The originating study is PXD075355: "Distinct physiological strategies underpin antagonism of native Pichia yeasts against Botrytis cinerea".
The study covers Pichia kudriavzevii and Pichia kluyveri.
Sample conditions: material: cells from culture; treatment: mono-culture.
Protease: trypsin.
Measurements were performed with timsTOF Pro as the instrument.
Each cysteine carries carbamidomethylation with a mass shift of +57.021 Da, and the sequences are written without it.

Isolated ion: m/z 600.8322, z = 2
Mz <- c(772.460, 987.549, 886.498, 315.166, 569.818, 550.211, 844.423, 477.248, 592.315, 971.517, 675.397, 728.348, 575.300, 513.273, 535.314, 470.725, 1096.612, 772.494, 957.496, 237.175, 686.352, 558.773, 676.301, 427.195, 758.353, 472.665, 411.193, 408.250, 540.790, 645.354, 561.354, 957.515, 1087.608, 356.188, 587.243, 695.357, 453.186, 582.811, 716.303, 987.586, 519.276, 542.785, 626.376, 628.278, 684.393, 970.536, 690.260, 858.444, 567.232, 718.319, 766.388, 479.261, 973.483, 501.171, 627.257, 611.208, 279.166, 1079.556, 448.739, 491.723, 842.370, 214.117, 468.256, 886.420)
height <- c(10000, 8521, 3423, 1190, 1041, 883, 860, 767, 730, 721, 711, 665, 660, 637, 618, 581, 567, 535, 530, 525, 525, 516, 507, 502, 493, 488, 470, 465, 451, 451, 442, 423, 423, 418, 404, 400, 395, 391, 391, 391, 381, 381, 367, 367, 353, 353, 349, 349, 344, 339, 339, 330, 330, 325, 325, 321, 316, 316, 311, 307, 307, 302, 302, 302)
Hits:
1. NVTNPNTSLIK, 99%
PTMs: none
Chemical formula: C51H89N15O18
Error: -1.0 ppm
Cleavages seen: 5 of 10
Measured neutral mass: 1199.650 Da
Residues whose order the peaks leave open: N1-V2, T7-K11
Ion assignments: {"b2": 214.12, "b3": 315.17, "b4-H2O": 411.19, "internal TNPN": 427.20, "y5": 561.35, "precursor-NH3++": 592.32, "y6": 675.40, "y7": 772.46, "y8": 886.50, "y9-NH3": 970.54, "y9": 987.55}